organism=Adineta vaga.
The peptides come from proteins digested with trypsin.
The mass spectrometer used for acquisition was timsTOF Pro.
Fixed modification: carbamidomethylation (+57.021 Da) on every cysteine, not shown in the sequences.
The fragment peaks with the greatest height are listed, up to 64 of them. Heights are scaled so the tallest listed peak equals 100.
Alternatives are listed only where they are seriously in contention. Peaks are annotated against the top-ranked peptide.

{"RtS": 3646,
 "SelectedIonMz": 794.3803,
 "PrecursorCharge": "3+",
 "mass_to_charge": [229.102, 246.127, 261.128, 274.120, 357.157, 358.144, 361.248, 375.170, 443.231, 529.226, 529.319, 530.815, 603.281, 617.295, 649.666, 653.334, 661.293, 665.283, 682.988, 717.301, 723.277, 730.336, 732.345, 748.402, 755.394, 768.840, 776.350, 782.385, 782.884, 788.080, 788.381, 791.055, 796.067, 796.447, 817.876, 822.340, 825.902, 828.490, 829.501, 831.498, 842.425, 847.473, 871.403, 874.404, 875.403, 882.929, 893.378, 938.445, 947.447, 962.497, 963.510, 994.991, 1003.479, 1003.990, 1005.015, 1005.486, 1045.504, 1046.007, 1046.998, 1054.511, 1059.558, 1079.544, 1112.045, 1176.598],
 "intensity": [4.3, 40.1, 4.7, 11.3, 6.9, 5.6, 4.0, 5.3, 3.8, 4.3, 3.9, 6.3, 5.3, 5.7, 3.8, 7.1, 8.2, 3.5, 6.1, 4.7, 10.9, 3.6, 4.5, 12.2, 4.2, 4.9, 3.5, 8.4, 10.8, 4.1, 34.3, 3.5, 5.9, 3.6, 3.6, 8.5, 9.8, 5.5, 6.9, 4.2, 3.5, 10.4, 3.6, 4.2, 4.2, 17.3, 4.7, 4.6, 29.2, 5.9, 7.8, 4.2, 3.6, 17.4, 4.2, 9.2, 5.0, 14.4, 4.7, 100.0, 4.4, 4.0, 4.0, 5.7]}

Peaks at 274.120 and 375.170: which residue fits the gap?
The match is threonine (T): gap 101.050, residue mass 101.048.

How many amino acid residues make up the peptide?
It has 21 residues.

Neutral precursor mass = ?
With 1.00728 as the proton mass, (m/z − 1.00728) × 3 = 2380.119 Da.

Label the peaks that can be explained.
a2+ = 246.127, b2+ = 274.120, b3-H2O+ = 357.157, y3+ = 361.248, b3+ = 375.170, y4-H2O+ = 529.319, b11++ = 603.281, b5+ = 617.295, y6+ = 748.402, y14++ = 782.385, y14++ M+1 = 782.884, precursor-H2O+++ = 788.381, y15++ = 825.902, y7+ = 847.473, y16-NH3++ = 874.404, y16++ = 882.929, y17-H2O++ = 938.445, y17++ = 947.447, y8+ = 962.497, y18-H2O++ = 994.991, y18++ = 1003.990, y19-H2O++ = 1045.504, y19-NH3++ = 1046.007, y19++ = 1054.511, y10+ = 1176.598

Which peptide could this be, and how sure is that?
CITLENSSGDKDVDVSNWTLK (prob. 99%)

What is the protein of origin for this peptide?
LTD domain-containing protein (XAT740_LOCUS27389, A0A815BWQ7, Adineta ricciae), residues 326 to 346; it is shared, with other genes numbering 1.

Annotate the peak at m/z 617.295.
m/z 617.295 = b5+; the first 5 residues (CITLE), charge 1+.